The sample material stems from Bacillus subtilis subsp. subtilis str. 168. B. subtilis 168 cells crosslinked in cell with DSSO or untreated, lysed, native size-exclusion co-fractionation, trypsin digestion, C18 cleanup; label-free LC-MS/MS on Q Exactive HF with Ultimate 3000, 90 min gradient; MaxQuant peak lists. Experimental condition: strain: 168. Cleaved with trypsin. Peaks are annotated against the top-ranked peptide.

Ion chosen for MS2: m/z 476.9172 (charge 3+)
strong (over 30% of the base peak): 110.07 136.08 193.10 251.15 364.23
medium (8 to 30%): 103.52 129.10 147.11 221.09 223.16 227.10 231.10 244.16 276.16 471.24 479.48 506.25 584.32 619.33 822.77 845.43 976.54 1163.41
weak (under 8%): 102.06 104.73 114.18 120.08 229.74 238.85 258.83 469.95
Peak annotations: imm(E) (102.06); imm(H) (110.07); y1-18 (129.10); imm(Y) (136.08); y1 (147.11); a2 (193.10); b2 (221.09); internal-LH-28 (223.16); internal-PE (227.10); internal-TE (231.10); internal-LH (251.15); y2 (276.16); internal-LHL (364.23); b4 (471.24); y4 (506.25); b5 (584.32); y5 (619.33); y7 (845.43)
Best hit: GYLHLPELTEEK (very strong)
Molecular formula: C65H101N15O21 | Precursor error: +0.1 ppm | Backbone bonds with an ion: 7 of 11 | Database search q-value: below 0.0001 | From protein: Surfactin synthase subunit 1 (srfAA, P27206) | Residues: 816-827 | Species: Bacillus subtilis